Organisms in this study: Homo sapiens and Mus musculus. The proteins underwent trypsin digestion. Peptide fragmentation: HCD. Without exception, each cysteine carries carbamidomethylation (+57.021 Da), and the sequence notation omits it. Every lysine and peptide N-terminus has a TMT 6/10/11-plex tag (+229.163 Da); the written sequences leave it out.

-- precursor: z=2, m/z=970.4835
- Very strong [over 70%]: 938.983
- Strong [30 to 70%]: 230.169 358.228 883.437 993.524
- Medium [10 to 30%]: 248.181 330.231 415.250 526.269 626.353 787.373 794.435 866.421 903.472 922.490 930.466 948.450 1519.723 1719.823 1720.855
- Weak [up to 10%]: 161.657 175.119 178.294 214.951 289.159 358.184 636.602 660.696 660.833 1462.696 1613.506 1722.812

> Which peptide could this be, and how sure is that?
#1 QGPGGPAQAPPYPGM[+15.9949]NR (0.98)

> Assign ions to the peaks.
175.119 is y1+, 230.169 is cleaved tag, 289.159 is y2+, 330.231 is a1+, 358.228 is b1+, 415.250 is b2+, 526.269 is y5-CH4SO+, 626.353 is b5+, 794.435 is b7+, 883.437 is y8-CH4SO+, 922.490 is b8+, 993.524 is b9+

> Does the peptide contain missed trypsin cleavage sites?
No missed sites.

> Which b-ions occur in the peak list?
b1, b2, b5, b7, b8 and b9.